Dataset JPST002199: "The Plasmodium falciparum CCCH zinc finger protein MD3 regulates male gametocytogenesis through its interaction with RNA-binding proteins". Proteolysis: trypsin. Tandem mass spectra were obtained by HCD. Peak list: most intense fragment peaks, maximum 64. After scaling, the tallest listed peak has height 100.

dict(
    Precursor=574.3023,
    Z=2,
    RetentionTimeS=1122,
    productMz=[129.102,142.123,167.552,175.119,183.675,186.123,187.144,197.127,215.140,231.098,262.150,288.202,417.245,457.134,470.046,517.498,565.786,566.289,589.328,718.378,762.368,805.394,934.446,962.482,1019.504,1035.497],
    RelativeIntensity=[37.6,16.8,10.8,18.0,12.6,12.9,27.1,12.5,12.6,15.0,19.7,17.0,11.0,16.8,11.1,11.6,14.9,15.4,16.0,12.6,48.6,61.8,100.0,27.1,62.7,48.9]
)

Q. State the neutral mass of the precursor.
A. 1146.590 Da, the result of (m/z minus 1.00728) times 2.

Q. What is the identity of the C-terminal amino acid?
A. R (arginine).

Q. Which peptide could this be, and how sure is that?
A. KGSITEDELR (prob. 0.99)

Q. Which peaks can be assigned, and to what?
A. 175.12 y1, 186.12 b2, 288.20 y2, 417.25 y3, 565.79 prec-NH3(2+), 566.29 prec-NH3(2+) M+1, 762.37 y6, 962.48 y8, 1019.50 y9

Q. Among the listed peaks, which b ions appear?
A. b2.

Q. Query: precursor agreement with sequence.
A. From the calculated m/z, 574.3013, an error of +1.7 ppm follows.

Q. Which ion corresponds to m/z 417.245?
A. The signal at m/z 417.245 is annotated y3: the last 3 residues (ELR), charge 1+.